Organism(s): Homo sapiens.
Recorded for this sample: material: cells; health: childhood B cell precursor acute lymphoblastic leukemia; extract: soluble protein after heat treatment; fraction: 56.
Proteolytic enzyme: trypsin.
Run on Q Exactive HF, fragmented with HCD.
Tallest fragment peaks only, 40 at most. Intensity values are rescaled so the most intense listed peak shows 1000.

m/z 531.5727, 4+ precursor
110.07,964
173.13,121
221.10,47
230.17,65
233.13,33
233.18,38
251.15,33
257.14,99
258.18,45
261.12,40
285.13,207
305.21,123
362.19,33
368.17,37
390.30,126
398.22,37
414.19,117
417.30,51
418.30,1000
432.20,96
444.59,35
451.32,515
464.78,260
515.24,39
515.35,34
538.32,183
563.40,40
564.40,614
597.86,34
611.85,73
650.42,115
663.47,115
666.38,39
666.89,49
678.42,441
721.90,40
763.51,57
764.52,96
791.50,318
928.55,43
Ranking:
1) [TMTpro]-LPYIHFFHTVLK[TMTpro] | 99%
Modifications: a TMTpro tag on the N-terminus and a TMTpro tag on K12 | Bonds covered: 11 of 11 | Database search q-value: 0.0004 | Protein: Protein DENND6A (DENND6A, Q8IWF6) | Position in protein: 179-190 | Protein's organism: Homo sapiens | Neutral mass: 2122.262 Da | Stretches of unproven order: none
Fragment ions: b_1 418.30; immonium H 110.07; y_2 564.40; y_1 451.32; b_3 678.42; b_4 791.50; b_5++ 464.78; internal-HF 285.13; b_6++ 538.32; a_1 390.30; whole tag 305.21; a_3 650.42; y_3 663.47; internal-HF-CO 257.14; internal-HFF 432.20; y_4 764.52; b_7++ 611.85; a_4 763.51; y_8++ 666.89; b_5 928.55; b_9-H2O++ 721.90; internal-PY 261.12; internal-IHF 398.22; b_2 515.35; internal-IH 251.15; internal-PY-CO 233.13